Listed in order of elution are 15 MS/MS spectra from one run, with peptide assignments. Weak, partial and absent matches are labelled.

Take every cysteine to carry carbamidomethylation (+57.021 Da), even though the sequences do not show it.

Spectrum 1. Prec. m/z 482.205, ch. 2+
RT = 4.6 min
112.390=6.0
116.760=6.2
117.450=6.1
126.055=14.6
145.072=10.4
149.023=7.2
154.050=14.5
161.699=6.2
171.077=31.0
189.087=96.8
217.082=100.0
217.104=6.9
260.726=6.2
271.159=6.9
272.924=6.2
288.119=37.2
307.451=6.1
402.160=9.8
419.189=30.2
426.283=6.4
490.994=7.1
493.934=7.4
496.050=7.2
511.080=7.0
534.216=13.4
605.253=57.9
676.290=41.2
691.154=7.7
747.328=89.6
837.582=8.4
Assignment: TDADGNQDK - 90%
Calculated mass: 962.3941 Da | Protein: Isoform 2 of Nuclear receptor coactivator 1 (Ncoa1, P70365-2)
Peaks accounted for:
189.09	a2
217.08	b2
288.12	b3
676.29	y6
747.33	y7

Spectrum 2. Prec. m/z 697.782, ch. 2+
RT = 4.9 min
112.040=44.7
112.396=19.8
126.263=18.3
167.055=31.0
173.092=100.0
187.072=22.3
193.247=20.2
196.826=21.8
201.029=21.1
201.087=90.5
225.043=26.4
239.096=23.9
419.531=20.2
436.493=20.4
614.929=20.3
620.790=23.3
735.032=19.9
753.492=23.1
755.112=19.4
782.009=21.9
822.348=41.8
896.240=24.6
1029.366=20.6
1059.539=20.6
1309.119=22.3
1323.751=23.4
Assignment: AEEGGESEGDASEK - 60%
Peaks accounted for:
173.09	a2
201.09	b2
822.35	y8

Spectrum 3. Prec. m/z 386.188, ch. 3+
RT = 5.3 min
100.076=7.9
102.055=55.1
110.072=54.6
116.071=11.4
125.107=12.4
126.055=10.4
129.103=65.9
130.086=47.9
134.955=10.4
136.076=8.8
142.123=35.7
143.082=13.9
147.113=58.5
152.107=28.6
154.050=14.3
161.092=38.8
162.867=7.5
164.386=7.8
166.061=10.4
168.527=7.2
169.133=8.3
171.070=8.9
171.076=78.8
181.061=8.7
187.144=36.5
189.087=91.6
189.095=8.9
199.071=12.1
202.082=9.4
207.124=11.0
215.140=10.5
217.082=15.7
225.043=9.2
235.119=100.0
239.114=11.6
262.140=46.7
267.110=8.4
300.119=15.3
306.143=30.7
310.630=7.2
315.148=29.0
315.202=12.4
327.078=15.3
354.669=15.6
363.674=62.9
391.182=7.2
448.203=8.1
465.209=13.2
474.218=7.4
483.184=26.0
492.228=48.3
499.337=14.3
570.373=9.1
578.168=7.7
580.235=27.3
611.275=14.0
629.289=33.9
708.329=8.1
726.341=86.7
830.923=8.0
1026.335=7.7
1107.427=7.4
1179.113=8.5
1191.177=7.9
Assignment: LTSEPHTEDK - 99%
Calculated mass: 1155.5408 Da | Protein: Ataxin-10 (Atxn10, P28658)
Peaks accounted for:
102.06	immonium E
110.07	immonium H
129.10	y1-18
130.09	y1-17
147.11	y1
187.14	a2
215.14	b2
262.14	y2
306.14	y5-18^2+
315.15	y5^2+
354.67	y6-18^2+
363.67	y6^2+
391.18	y3
465.21	int(EPHT)
474.22	y4-18
483.18	int(HTED)
492.23	y4
580.24	int(PHTED)
611.28	y5-18
629.29	y5
708.33	y6-18
726.34	y6

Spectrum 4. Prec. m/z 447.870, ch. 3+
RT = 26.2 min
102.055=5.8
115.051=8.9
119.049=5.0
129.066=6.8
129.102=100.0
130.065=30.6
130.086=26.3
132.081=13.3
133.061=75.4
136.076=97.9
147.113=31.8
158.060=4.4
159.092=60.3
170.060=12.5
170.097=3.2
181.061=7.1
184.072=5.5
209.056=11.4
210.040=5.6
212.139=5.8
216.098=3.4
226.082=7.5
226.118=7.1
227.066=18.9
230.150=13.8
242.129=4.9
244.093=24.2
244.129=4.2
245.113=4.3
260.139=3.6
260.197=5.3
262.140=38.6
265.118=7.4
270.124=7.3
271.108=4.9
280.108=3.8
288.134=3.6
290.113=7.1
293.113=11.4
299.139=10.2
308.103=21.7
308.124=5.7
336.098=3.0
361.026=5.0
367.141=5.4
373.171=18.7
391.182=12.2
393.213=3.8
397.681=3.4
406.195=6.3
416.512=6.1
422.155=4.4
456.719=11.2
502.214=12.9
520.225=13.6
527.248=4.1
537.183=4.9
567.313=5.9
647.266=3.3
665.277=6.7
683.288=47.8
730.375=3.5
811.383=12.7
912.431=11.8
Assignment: DQWTKYEEDK - 99%
Calculated mass: 1340.5885 Da | Protein: Cytochrome b-c1 complex subunit 7 (Uqcrb, Q9D855)
Peaks accounted for:
102.06	immonium E
129.10	y1-18
130.09	y1-17
136.08	immonium Y
147.11	y1
159.09	immonium W
212.14	int(TK-18)
216.10	a2
226.08	b2-18
227.07	b2-17
230.15	int(TK)
244.09	b2
244.13	y2-18
245.11	y2-17
260.14	int(WT-28)
262.14	y2
265.12	int(YE-28)
270.12	int(WT-18)
288.13	int(WT)
293.11	int(YE)
373.17	y3-18
391.18	y3
393.21	int(TKY)
397.68	y6-17^2+
406.20	y6^2+
422.16	int(YEE)
456.72	y7^2+
502.21	y4-18
520.23	y4
537.18	int(YEED)
665.28	y5-18
683.29	y5
811.38	y6
912.43	y7

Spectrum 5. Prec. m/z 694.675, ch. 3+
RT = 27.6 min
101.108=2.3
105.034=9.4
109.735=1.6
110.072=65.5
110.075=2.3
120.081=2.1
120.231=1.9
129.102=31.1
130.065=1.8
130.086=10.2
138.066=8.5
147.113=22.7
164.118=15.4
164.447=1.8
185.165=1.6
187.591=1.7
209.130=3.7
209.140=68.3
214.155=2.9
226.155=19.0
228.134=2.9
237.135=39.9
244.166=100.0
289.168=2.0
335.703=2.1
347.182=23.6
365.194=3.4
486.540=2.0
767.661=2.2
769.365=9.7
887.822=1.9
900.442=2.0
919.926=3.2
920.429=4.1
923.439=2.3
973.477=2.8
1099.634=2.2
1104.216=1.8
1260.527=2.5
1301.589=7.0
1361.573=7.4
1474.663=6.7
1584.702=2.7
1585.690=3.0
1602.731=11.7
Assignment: HVQITIERDSNEDVSDPK - 90%
Calculated mass: 2081.0025 Da | Protein: von Willebrand factor A domain-containing protein 8 (Vwa8, Q8CC88)
Peaks accounted for:
101.11	immonium K
110.07	immonium H
129.10	y1-18
130.09	y1-17
147.11	y1
209.14	a2
226.16	y2-18
228.13	int(VQ)
237.14	b2
244.17	y2
347.18	b3-18
365.19	b3
769.37	b13^2+
919.93	b16^2+
920.43	b16^2+ isotope
923.44	y16^2+

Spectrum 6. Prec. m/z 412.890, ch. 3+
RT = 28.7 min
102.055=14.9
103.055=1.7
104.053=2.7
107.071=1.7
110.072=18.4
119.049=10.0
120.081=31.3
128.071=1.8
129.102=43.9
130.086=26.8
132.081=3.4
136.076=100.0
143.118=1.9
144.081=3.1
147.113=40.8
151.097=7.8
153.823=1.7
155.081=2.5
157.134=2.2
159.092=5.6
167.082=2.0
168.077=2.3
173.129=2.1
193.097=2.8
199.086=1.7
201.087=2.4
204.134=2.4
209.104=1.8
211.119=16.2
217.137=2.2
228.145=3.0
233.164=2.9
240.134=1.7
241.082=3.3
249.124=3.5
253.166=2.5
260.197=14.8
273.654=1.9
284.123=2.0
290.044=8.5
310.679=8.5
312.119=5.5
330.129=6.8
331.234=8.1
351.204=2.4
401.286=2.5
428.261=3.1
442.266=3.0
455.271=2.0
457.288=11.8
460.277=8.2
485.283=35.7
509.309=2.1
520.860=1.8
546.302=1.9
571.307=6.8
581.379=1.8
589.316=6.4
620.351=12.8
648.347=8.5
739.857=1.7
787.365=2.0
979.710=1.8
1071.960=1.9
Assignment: ARLSGYEEALK - 99%
Calculated mass: 1235.6510 Da | Protein: Cytoskeleton-associated protein 5 (Ckap5, A2AGT5)
Peaks accounted for:
102.06	immonium E
129.10	y1-18
130.09	y1-17
136.08	immonium Y
147.11	y1
201.09	int(EA)
211.12	b2-17
228.15	b2
260.20	y2
312.12	int(EEA-18)
330.13	int(EEA)
331.23	y3
428.26	b4
442.27	y4-18
457.29	a5
460.28	y4
485.28	b5
571.31	y5-18
589.32	y5
620.35	a6
648.35	b6

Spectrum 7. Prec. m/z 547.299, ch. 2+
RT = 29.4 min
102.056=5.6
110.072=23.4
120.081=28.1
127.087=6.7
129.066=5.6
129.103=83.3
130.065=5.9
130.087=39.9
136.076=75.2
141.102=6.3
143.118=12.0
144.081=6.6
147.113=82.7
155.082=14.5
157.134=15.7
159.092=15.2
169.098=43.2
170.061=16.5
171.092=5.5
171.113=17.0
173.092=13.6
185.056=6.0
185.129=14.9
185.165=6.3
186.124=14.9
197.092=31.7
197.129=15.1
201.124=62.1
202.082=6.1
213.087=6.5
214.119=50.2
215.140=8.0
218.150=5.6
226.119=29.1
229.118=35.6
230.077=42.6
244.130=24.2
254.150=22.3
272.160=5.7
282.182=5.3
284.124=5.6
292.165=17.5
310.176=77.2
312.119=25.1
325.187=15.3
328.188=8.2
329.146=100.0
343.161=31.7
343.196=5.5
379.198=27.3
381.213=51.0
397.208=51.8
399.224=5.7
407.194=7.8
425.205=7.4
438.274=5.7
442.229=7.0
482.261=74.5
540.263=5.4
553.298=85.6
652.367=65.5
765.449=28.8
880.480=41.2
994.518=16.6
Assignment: VNDLVATAYK - 99%
Calculated mass: 1092.5815 Da | Protein: Conserved oligomeric Golgi complex subunit 3 (Cog3, Q8CI04)
Peaks accounted for:
129.10	y1-18
130.09	y1-17
136.08	immonium Y
143.12	int(VA-28)
147.11	y1
155.08	int(AT-18)
171.11	int(VA)
173.09	int(AT)
186.12	a2
197.09	b2-17
201.12	int(DL-28)
202.08	int(ND-28)
214.12	b2
226.12	int(ATA-18)
229.12	int(DL)
230.08	int(ND)
244.13	int(ATA)
254.15	int(VAT-18)
272.16	int(VAT)
292.17	y2-18
310.18	y2
312.12	b3-17
328.19	int(DLV)
329.15	b3
343.16	int(NDL)
343.20	int(VATA)
381.21	y3
399.22	int(DLVA)
407.19	int(ATAY)
425.21	b4-17
442.23	b4
482.26	y4
553.30	y5
652.37	y6
765.45	y7
880.48	y8
994.52	y9

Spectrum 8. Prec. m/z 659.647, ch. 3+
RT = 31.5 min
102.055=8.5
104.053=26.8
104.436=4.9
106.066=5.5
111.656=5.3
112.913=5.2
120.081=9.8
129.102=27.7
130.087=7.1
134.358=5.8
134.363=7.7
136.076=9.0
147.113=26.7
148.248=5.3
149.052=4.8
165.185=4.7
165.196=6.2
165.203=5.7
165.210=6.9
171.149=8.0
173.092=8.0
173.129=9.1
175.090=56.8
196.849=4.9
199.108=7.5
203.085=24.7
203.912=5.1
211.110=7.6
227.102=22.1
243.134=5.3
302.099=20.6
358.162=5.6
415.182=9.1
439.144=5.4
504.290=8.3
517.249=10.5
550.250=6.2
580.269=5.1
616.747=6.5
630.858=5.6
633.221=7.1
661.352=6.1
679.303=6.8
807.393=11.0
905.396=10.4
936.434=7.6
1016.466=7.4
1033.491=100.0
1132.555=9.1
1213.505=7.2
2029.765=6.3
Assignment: MAEGDELVVPETSDNSRK - 90%
Calculated mass: 1975.9157 Da | Protein: Serine/threonine-protein kinase MRCK alpha (Cdc42bpa, Q3UU96)
Peaks accounted for:
102.06	immonium E
104.05	immonium M
129.10	y1-18
130.09	y1-17
147.11	y1
175.09	a2
199.11	int(PE-28)
203.09	b2
227.10	int(PE)
243.13	int(EL)
302.10	int(EGD)
358.16	int(DEL)
415.18	int(GDEL)
504.29	y4
517.25	y9^2+
633.22	b6
807.39	y7
936.43	y8
1016.47	y9-17
1033.49	y9
1132.56	y10

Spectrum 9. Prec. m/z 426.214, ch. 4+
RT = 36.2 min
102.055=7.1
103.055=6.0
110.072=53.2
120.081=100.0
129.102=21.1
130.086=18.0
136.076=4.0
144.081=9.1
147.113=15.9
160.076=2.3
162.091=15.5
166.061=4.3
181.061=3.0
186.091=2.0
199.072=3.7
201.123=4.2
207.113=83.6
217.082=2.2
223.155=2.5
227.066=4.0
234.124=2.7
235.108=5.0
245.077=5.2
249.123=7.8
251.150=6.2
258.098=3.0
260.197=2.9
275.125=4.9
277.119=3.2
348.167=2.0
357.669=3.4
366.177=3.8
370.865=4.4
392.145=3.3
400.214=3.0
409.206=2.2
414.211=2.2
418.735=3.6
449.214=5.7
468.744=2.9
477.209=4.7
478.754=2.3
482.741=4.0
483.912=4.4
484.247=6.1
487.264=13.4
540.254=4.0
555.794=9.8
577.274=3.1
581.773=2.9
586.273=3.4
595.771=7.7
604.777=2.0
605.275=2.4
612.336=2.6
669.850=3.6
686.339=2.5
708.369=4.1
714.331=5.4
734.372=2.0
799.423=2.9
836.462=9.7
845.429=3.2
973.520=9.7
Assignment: SFEDIHHYREQIK - 99%
Calculated mass: 1700.8271 Da | Protein: GTPase KRas (Kras, P32883)
Peaks accounted for:
102.06	immonium E
110.07	immonium H
120.08	immonium F
129.10	y1-18
130.09	y1-17
136.08	immonium Y
147.11	y1
207.11	a2
217.08	int(ED-28)
223.16	int(IH-28)
227.07	int(ED-18)
235.11	b2
245.08	int(ED)
249.12	int(FE-28)
251.15	int(IH)
260.20	y2
275.13	int(HH)
277.12	int(FE)
366.18	int(DIH)
370.87	y8^3+
392.15	int(FED)
414.21	int(REQ)
418.74	y6^2+
449.21	int(YRE)
478.75	y7-17^2+
487.26	y7^2+
555.79	y8^2+
577.27	int(YREQ)
586.27	int(HYRE)
612.34	y9^2+
669.85	y10^2+
734.37	y11^2+
836.46	y6
973.52	y7

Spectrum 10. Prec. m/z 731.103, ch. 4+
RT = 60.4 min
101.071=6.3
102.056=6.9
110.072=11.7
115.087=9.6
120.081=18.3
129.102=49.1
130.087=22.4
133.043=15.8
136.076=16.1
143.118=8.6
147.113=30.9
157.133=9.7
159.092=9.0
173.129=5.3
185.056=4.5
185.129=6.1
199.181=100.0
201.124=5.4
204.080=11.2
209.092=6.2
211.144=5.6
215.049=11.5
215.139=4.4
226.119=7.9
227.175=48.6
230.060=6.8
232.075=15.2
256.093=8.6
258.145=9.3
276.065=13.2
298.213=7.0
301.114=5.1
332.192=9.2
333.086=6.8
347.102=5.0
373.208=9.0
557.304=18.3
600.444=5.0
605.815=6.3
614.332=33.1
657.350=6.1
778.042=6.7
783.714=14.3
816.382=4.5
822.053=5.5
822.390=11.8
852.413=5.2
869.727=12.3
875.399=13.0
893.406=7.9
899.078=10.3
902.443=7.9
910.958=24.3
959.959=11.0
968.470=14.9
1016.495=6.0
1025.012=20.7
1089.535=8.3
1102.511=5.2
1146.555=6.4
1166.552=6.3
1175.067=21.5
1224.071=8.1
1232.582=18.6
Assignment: LLACDGNEIDTMFVDRRGTAEPQGQK - 99%
Calculated mass: 2920.3807 Da | Protein: Phosphatidylserine lipase ABHD16A (Abhd16a, Q9Z1Q2)
Peaks accounted for:
101.07	immonium Q
102.06	immonium E
120.08	immonium F
129.10	y1-18
130.09	y1-17
133.04	immonium C(cam)
147.11	y1
157.13	int(LA-28)
185.13	int(LA)
199.18	a2
204.08	int(AC-28)
226.12	int(PQ)
227.18	b2
232.08	int(AC)
258.15	y2-17
276.07	int(CD)
298.21	b3
301.11	int(GNE)
332.19	y3
333.09	int(CDG)
347.10	int(ACD)
557.30	y5
605.82	y11-17^2+
614.33	y11^2+
783.71	y21^3+
822.05	y22^3+
822.39	y22^3+ isotope
875.40	y23^3+
899.08	y24^3+
902.44	y16-17^2+
910.96	y16^2+
959.96	y17-17^2+
968.47	y17^2+
1016.50	y18-17^2+
1025.01	y18^2+
1089.54	y19^2+
1146.56	y20^2+
1166.55	y21-17^2+
1175.07	y21^2+
1224.07	y22-17^2+
1232.58	y22^2+

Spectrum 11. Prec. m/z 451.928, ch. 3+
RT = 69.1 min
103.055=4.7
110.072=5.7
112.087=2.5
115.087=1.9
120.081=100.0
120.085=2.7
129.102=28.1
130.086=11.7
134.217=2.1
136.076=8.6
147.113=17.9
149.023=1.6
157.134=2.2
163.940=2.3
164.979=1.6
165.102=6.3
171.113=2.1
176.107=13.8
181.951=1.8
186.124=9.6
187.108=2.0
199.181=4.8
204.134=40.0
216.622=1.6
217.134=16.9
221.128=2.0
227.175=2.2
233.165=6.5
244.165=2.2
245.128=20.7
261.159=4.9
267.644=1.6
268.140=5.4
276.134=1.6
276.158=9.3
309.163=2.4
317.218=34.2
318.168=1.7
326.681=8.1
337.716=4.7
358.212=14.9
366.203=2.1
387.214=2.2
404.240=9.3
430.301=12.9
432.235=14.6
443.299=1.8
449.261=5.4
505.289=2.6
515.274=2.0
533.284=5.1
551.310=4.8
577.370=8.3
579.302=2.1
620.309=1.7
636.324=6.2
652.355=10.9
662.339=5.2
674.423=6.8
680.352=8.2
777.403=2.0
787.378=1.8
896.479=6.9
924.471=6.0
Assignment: FQRFTPFILGK - 99%
Calculated mass: 1352.7605 Da | Protein: Ephrin-A1 (Efna1, P52793)
Peaks accounted for:
112.09	immonium R-17
120.08	immonium F
129.10	y1-18
130.09	y1-17
147.11	y1
171.11	int(LG)
186.12	y2-18
187.11	y2-17
199.18	int(IL-28)
204.13	y2
216.62	b3^2+
217.13	int(PF-28)
227.18	int(IL)
233.17	int(FI-28)
245.13	int(PF)
261.16	int(FI)
276.13	b2
317.22	y3
337.72	y6^2+
358.21	int(PFI)
404.24	a3
430.30	y4
432.24	b3
533.28	int(QRFT)
551.31	a4
577.37	y5
579.30	b4
652.36	a5
662.34	b5-18
674.42	y6
680.35	b5
777.40	b6
896.48	a7
924.47	b7

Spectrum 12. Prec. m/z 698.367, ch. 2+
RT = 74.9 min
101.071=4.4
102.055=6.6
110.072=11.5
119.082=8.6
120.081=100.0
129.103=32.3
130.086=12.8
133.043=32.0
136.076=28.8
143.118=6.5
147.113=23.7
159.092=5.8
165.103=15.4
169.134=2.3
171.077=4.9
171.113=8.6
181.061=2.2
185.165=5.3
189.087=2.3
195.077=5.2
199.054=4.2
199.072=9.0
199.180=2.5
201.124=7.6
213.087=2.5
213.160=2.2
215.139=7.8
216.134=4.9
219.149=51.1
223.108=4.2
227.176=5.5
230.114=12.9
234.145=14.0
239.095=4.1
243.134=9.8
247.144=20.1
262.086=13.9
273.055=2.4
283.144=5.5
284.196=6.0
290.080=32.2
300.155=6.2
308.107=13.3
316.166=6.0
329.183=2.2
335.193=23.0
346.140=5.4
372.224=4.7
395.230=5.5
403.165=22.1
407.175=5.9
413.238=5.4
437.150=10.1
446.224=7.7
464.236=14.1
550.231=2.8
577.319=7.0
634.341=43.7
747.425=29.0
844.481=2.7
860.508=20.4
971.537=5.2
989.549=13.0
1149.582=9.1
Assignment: VFCELLGLETSK - 99%
Calculated mass: 1394.7116 Da | Protein: Unconventional myosin-Va (Myo5c, E9Q1F5)
Peaks accounted for:
102.06	immonium E
120.08	immonium F
129.10	y1-18
130.09	y1-17
133.04	immonium C(cam)
143.12	int(LG-28)
147.11	y1
171.08	int(TS-18)
171.11	int(LG)
189.09	int(TS)
199.18	int(LL-28)
215.14	int(EL-28)
216.13	y2-18
219.15	a2
227.18	int(LL)
234.15	y2
243.13	int(EL)
247.14	b2
262.09	int(CE-28)
284.20	int(LLG)
290.08	int(CE)
300.16	int(GLE)
308.11	int(FC)
335.19	y3
403.17	int(CEL)
407.18	b3
413.24	int(ELLG)
437.15	int(FCE)
446.22	y4-18
464.24	y4
550.23	int(FCEL)
577.32	y5
634.34	y6
747.43	y7
860.51	y8
971.54	y9-18
989.55	y9
1149.58	y10

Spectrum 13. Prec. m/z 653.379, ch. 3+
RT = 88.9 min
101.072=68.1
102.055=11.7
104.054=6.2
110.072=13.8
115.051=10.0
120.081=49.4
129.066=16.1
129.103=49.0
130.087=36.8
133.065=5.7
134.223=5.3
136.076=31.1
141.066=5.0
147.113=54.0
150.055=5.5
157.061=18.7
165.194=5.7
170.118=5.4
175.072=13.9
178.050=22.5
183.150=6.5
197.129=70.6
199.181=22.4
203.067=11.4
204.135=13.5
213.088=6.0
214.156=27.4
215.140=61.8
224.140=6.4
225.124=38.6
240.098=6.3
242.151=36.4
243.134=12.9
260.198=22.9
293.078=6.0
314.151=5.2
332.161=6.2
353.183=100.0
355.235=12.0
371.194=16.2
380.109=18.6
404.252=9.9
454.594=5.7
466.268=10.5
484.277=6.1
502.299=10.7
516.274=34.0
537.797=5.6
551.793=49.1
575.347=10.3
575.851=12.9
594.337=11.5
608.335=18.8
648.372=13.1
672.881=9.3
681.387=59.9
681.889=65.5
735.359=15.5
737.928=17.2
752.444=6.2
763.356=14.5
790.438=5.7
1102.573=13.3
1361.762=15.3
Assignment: ELQLIPDQLRHLGNAIK - 99%
Calculated mass: 1957.1109 Da | Protein: Nuclear pore complex protein Nup88 (Nup88, Q8CEC0)
Peaks accounted for:
101.07	immonium Q
102.06	a1
110.07	immonium H
129.10	y1-18
130.09	y1-17
147.11	y1
215.14	a2
225.12	b2-18
243.13	b2
260.20	y2
353.18	b3-18
355.24	int(LQL)
371.19	b3
466.27	b4-18
484.28	b4
502.30	y5
575.35	y10^2+
575.85	y10^2+ isotope
681.39	y12^2+
681.89	y12^2+ isotope
737.93	y13^2+
752.44	y7
1361.76	y12

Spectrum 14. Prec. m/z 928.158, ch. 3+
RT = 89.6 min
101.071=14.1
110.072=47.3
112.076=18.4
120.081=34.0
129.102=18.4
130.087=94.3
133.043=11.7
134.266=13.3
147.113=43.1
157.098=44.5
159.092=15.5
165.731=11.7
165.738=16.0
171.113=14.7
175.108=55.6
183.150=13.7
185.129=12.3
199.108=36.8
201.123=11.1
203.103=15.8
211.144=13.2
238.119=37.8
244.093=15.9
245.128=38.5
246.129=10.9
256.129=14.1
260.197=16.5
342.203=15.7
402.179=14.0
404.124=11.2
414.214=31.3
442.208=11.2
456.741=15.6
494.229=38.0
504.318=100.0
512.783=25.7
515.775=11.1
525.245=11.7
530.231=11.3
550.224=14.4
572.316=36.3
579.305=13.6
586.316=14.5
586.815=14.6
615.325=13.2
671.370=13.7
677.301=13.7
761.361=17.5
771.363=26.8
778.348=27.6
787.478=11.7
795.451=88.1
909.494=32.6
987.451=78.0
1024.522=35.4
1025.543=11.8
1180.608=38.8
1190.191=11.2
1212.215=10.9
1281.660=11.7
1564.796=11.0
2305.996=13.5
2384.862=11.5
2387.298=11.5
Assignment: LPLTRSQNNFVAILDLPEGEHQYK - 90%
Calculated mass: 2781.4450 Da | Protein: 5'-AMP-activated protein kinase subunit beta-1 (Prkab1, Q9R078)
Peaks accounted for:
101.07	immonium Q
110.07	immonium H
120.08	immonium F
129.10	y1-18
130.09	y1-17
147.11	y1
183.15	a2
211.14	b2
342.20	int(ILD)
494.23	y8^2+
512.78	b9^2+
550.22	int(PEGEH)
586.32	b10^2+
586.82	b10^2+ isotope
671.37	b12^2+
761.36	y6
987.45	y8

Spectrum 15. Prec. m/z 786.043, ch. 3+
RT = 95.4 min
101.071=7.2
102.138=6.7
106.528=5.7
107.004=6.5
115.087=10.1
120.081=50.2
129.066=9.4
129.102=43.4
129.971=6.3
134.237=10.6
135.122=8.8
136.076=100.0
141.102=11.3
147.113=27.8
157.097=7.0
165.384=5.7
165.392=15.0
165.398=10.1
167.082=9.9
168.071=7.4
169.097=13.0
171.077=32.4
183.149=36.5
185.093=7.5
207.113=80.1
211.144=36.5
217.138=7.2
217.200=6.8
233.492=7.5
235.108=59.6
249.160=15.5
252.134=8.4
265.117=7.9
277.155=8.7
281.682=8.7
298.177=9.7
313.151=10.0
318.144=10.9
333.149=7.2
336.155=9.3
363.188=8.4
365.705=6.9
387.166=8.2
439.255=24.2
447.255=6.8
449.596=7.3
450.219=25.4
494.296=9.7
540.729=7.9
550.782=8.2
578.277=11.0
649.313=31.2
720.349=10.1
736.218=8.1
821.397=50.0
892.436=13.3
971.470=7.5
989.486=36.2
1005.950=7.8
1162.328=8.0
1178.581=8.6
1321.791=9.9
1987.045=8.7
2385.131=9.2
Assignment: AYTSPLIDMFNNPATAAQSSEK - 99%
Calculated mass: 2355.1053 Da | Protein: BAR/IMD domain-containing adapter protein 2-like 1 (Baiap2l1, Q9DBJ3)
Peaks accounted for:
101.07	immonium Q
120.08	immonium F
129.10	y1-18
136.08	immonium Y
141.10	int(PA-28)
147.11	y1
157.10	int(SP-28)
167.08	int(SP-18)
169.10	int(PA)
183.15	int(PL-28)
185.09	int(SP)
207.11	a2
211.14	int(PL)
235.11	b2
265.12	int(YT)
298.18	int(SPL)
318.14	b3-18
336.16	b3
363.19	y3
439.26	int(PLID)
450.22	y4
578.28	y5
649.31	y6
720.35	y7
821.40	y8
892.44	y9
971.47	y10-18
989.49	y10

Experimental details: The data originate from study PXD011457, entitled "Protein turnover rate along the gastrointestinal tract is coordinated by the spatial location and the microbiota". The sample derives from Mus musculus. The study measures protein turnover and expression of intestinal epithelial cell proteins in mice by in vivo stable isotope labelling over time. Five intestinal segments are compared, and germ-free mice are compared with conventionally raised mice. Recorded for this sample: fraction: SAX fraction pH 3. The sample was digested using trypsin. The method of fragmentation was HCD.